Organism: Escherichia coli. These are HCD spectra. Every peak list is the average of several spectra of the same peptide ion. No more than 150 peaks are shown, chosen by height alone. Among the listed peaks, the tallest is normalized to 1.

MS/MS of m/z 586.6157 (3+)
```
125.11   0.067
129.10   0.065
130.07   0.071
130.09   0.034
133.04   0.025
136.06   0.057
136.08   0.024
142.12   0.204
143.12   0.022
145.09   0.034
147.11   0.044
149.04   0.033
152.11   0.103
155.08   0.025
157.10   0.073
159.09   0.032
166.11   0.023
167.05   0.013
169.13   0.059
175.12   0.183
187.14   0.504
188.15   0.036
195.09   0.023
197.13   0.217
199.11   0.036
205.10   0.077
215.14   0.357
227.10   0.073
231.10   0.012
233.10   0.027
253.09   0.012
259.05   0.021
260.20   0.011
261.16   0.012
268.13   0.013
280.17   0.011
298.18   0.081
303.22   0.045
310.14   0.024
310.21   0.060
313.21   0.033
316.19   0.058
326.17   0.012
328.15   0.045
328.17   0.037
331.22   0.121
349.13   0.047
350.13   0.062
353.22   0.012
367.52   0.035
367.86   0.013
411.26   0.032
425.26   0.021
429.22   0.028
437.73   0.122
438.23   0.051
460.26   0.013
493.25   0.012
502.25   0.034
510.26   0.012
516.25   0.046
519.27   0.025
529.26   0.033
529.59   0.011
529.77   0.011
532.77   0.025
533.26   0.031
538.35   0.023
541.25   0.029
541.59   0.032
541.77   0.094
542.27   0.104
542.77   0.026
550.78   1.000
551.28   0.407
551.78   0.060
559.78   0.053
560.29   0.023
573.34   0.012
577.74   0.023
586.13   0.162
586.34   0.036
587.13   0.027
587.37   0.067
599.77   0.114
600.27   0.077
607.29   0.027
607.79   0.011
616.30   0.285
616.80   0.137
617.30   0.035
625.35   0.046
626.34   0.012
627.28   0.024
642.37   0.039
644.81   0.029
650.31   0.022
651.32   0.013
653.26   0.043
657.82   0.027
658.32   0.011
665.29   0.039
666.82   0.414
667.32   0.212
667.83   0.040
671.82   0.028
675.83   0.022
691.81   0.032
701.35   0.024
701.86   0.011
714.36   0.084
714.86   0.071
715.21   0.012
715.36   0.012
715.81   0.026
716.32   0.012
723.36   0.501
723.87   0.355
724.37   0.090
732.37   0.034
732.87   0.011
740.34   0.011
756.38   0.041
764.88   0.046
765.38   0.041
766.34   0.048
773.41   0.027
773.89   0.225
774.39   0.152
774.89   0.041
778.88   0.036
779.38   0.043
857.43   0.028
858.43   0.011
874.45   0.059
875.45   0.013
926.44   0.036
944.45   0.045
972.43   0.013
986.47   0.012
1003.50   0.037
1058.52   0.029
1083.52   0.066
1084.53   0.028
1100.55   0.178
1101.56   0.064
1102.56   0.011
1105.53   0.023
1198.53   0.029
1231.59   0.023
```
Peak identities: y1 = 175.12, y2 = 331.22, y2^2+ = 166.11, y3 = 460.26, y4 = 573.34, y5 = 740.34, y7 = 972.43, y9 = 1198.53, y9^2+ = 599.77, y10^2+ = 665.29, y11^2+ = 715.81, b2 = 215.14, y2-H2O = 313.21, y5-H3PO4 = 642.37, y6-H3PO4 = 773.41, y7-H3PO4 = 874.45, y7-H3PO4^2+ = 437.73, y8-H3PO4 = 1003.50, y8-H3PO4^2+ = 502.25, y9-H3PO4 = 1100.55, y9-H3PO4^2+ = 550.78, y10-H3PO4 = 1231.59, y10-H3PO4^2+ = 616.30, y11-H3PO4^2+ = 666.82, y12-H3PO4^2+ = 723.36, y13-H3PO4^2+ = 773.89, b2-H2O = 197.13, b3-H2O = 310.21, b4-H2O = 411.26, a2 = 187.14, int. PE-CO = 199.11, int. TM-CO = 205.10, int. PE = 227.10, int. ET = 231.10, int. TM = 233.10, int. TLT-H2O = 298.18, int. PET-H2O = 310.14, int. TLT = 316.19, int. PET = 328.15, a2 13C = 188.15, y7-H3PO4^2+ 13C = 438.23, y9-H3PO4^2+ 13C = 551.28, y9-H3PO4^2+ 13C2 = 551.78, y9^2+ 13C = 600.27, y10-H3PO4^2+ 13C = 616.80, y10-H3PO4^2+ 13C2 = 617.30, y11-H3PO4^2+ 13C = 667.32, y11-H3PO4^2+ 13C2 = 667.83, y11^2+ 13C = 716.32, y12-H3PO4^2+ 13C = 723.87, y12-H3PO4^2+ 13C2 = 724.37, y13-H3PO4^2+ 13C = 774.39, y13-H3PO4^2+ 13C2 = 774.89, y7-H3PO4 13C = 875.45, y9-H3PO4 13C = 1101.56, y9-H3PO4 13C2 = 1102.56
Best candidate: LTLTMPETMS(ph)IERR
Reliability: very likely
Competing matches: LTLTMPET(ph)MSIERR - long shot
Chemical formula: C70H125N20O26PS2; Calculated mass: 1756.8253 Da; Intensity explained: 67%; Bonds covered: 10 of 13; Protein: Cysteine synthase A (cysK, P0ABK5); Protein positions: 88-101; Organism: Escherichia coli; Order not shown by the fragments: L1-T2, P6-E7, T8-M9